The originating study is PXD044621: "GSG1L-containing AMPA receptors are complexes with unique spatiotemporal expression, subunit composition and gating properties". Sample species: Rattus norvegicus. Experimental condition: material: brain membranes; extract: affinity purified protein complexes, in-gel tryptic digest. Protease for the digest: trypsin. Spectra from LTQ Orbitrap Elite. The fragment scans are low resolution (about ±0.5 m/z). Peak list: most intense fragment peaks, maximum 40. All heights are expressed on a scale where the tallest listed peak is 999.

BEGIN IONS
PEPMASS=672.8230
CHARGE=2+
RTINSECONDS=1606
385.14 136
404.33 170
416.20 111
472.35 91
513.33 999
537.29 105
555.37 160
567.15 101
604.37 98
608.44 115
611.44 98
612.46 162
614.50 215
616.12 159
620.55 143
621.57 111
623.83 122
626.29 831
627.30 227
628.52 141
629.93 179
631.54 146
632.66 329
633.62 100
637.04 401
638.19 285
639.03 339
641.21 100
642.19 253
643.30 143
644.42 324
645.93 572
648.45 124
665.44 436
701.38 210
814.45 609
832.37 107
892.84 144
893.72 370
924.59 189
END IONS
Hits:
1) (+27.99)-QVESTASTPGPSR (0.90)
Formula: C54H89N17O23
Theoretical neutral mass: 1343.6317 Da
Mass error: -0.2 ppm
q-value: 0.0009
Stretches of unproven order: Q1-E3, T5-A6, G10-R13
What each peak is: 416.20 is y4; 513.33 is y5; 614.50 is y6; 701.38 is y7; 385.14 is b3; 472.35 is b4; 644.42 is b6; 832.37 is b8; 555.37 is b5-H2O; 626.29 is b6-H2O; 814.45 is b8-H2O